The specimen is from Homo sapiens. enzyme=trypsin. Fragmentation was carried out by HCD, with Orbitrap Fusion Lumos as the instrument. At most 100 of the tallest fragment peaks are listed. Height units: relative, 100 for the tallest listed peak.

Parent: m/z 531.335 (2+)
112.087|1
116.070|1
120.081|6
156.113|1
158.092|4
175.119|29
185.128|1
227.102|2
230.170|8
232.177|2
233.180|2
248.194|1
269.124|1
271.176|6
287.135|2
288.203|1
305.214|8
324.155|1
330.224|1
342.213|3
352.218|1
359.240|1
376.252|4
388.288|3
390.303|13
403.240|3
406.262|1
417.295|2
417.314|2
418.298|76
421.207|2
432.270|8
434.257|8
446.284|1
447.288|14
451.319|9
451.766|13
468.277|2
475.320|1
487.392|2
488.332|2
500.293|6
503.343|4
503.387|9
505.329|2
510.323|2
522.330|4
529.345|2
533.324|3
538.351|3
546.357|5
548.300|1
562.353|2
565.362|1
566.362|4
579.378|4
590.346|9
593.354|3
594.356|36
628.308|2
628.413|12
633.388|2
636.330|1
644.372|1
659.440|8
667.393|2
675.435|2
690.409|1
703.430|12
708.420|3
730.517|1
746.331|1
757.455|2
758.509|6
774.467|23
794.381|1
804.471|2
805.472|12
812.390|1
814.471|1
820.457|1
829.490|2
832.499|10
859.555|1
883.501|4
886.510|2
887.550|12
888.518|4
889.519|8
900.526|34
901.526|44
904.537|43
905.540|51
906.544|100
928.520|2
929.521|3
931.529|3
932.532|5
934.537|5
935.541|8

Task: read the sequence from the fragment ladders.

The precursor, m/z 531.335 with charge state 2+, has neutral mass 1060.655 Da.

The y series is read from the C-terminus and starts from water plus a proton (19.018):
y1 175.119: +156.101 = R
y2 288.203: +113.084 = L/I
y3 359.240: +71.037 = A
y5 529.345: +170.105 = a gap consistent with A + V, or G + L/I
y6 628.413: +99.068 = V
Remainder from the last y ion to MH+: 433.25 = E with the terminal +304.21

Series: b; read from: N-terminus; start: a proton (1.007):
b1 434.257: +433.250 = E with the terminal +304.21
b2 533.324: +99.067 = V
b3 590.346: +57.022 = G
b4 703.430: +113.084 = L/I
b5 774.467: +71.037 = A
b6 887.550: +113.083 = L/I
How far from the last b ion to MH+ minus water? 156.10 = R

Match: [TMTpro]-EVGLALR, calculated mass 1060.657 Da. The masses do not tell L from I, so that choice is not read from the ladders.

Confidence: 99%
Peak labels: 112.087 = Imm-R-17 | 158.092 = y1-17 | 175.119 = y1 | 271.176 = y2-17 | 288.203 = y2 | 305.214 = tag ion | 342.213 = y3-17 | 359.240 = y3 | 406.262 = a1 | 434.257 = b1 | 505.329 = a2 | 522.330 = parent-18(2+) | 529.345 = y5 | 533.324 = b2 | 562.353 = a3 | 590.346 = b3 | 628.413 = y6 | 675.435 = a4 | 703.430 = b4 | 774.467 = b5 | 859.555 = a6 | 887.550 = b6